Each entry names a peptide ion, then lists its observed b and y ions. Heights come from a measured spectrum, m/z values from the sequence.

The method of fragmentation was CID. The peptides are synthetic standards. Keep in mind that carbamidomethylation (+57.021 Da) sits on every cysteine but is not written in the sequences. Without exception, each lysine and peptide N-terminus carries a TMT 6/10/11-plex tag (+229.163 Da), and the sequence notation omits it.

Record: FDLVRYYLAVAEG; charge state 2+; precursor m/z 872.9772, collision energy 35
377.2386(7.0) = b1
446.2245(2.3) = y5
492.2656(44.2) = b2
512.2949(7.0) = b6²⁺
559.3086(4.7) = y6
570.8060(2.3) = y10²⁺
593.8265(23.3) = b7²⁺
605.3496(9.3) = b3
627.3481(2.3) = y11²⁺
650.3686(51.2) = b8²⁺
684.8615(7.0) = y12²⁺
685.8871(18.6) = b9²⁺
704.4180(14.0) = b4
722.3719(14.0) = y7
735.4213(100.0) = b10²⁺
770.9399(11.6) = b11²⁺
835.4612(11.6) = b12²⁺
860.5192(4.7) = b5
1023.5825(7.0) = b6
1041.5364(7.0) = y9
1140.6047(9.3) = y10
1186.6458(11.6) = b7
1253.6888(39.5) = y11
1299.7299(16.3) = b8
1368.7158(9.3) = y12
1370.7670(4.7) = b9
1469.8354(9.3) = b10

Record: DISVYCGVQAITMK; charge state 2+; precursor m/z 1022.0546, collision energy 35
345.1971(32.0) = b1
376.2757(50.0) = y1
458.2812(28.0) = b2
507.3162(30.0) = y2
545.3132(52.0) = b3
608.3639(72.0) = y3
618.8358(18.0) = y9²⁺
644.3817(54.0) = b4
700.3674(6.0) = y10²⁺
721.4479(56.0) = y4
749.9016(6.0) = y11²⁺
792.4851(46.0) = y5
793.4176(16.0) = y12²⁺
807.4450(48.0) = b5
849.9597(4.0) = y13²⁺
920.5436(68.0) = y6
967.4756(100.0) = b6
1024.4971(14.0) = b7
1076.6335(56.0) = y8
1123.5656(52.0) = b8
1236.6642(64.0) = y9
1251.6241(36.0) = b9
1322.6613(40.0) = b10
1399.7275(84.0) = y10
1435.7452(40.0) = b11
1498.7959(16.0) = y11
1536.7930(10.0) = b12
1585.8280(32.0) = y12
1667.8334(16.0) = b13
1698.9120(12.0) = y13

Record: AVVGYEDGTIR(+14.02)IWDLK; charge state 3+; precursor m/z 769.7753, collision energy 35
301.2073(7.0) = b1
302.6970(1.0) = y3²⁺
376.2757(5.0) = y1
400.2757(8.0) = b2
489.3598(57.0) = y2
499.3441(8.0) = b3
556.3656(5.0) = b4
604.3867(5.0) = y3
672.9137(51.0) = y9²⁺
702.8879(5.0) = b11²⁺
719.4290(5.0) = b5
730.4271(12.0) = y10²⁺
790.4661(9.0) = y4
794.9484(1.0) = y11²⁺
848.4716(7.0) = b6
852.4695(2.0) = b13²⁺
876.4801(3.0) = y12²⁺
903.5501(7.0) = y5
904.9908(11.0) = y13²⁺
909.9830(100.0) = b14²⁺
954.5250(14.0) = y14²⁺
963.4985(40.0) = b7
966.5250(5.0) = b15²⁺
1004.0593(12.0) = y15²⁺
1020.5200(1.0) = b8
1121.5676(3.0) = b9
1234.6517(1.0) = b10
1344.8201(1.0) = y9

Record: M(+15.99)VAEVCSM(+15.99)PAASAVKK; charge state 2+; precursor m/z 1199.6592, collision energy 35
376.2757(11.0) = y1
377.2056(3.0) = b1
476.2740(3.0) = b2
547.3112(5.0) = b3
615.4027(1.0) = y8²⁺
676.3537(21.0) = b4
688.9204(2.0) = y9²⁺
733.5336(21.0) = y2
775.4221(26.0) = b5
812.4518(15.0) = y11²⁺
832.6021(7.0) = y3
861.9860(12.0) = y12²⁺
903.6392(6.0) = y4
935.4528(13.0) = b6
962.0258(13.0) = y14²⁺
990.6712(40.0) = y5
1012.0250(15.0) = b15²⁺
1022.4848(14.0) = b7
1061.7083(16.0) = y6
1132.7454(3.0) = y7
1169.5203(100.0) = b8
1229.7982(95.0) = y8
1337.6101(11.0) = b10
1376.8336(9.0) = y9
1408.6472(9.0) = b11
1463.8656(14.0) = y10
1495.6792(7.0) = b12
1566.7163(8.0) = b13
1623.8962(26.0) = y11
1665.7848(10.0) = b14
1722.9647(17.0) = y12
1852.0072(6.0) = y13
1923.0444(8.0) = y14